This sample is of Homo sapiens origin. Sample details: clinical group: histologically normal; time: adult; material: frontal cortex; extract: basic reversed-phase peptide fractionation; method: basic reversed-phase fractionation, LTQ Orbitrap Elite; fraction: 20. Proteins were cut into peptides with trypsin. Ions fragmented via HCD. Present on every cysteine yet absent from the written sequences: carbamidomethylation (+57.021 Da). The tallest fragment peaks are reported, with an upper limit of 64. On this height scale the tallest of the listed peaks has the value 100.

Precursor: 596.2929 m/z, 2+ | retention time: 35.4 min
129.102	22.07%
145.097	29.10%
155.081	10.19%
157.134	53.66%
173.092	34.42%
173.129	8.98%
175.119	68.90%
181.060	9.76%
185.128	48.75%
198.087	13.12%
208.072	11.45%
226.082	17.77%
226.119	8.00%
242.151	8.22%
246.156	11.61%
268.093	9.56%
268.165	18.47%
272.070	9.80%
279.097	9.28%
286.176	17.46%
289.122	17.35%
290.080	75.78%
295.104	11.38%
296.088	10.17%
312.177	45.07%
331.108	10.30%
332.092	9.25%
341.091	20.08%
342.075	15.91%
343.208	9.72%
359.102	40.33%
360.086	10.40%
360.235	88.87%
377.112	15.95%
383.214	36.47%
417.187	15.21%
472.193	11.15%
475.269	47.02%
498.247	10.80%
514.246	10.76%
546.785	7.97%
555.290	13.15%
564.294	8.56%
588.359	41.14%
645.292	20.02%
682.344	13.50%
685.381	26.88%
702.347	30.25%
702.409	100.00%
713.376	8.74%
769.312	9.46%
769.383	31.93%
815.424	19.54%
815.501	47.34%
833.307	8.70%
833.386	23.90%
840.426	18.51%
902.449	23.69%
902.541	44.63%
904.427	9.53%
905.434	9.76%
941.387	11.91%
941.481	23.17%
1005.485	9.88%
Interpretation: (carb)-N(deam)MSLNIDGKR
Certainty: 99%
Chemical formula: C47H82N16O18S
Bond coverage: 4 of 9
Protein: GTP-binding protein Di-Ras1 (DIRAS1, O95057)
Location: 172-181
Organism: Homo sapiens
Observed mass: 1190.571 Da
Peak identities:
  360.24 y(3)
  290.08 b(2)
  175.12 y(1)
  359.10 b(3)-18
  377.11 b(3)
  360.09 b(3)-17
  272.07 b(2)-18
  343.21 y(3)-17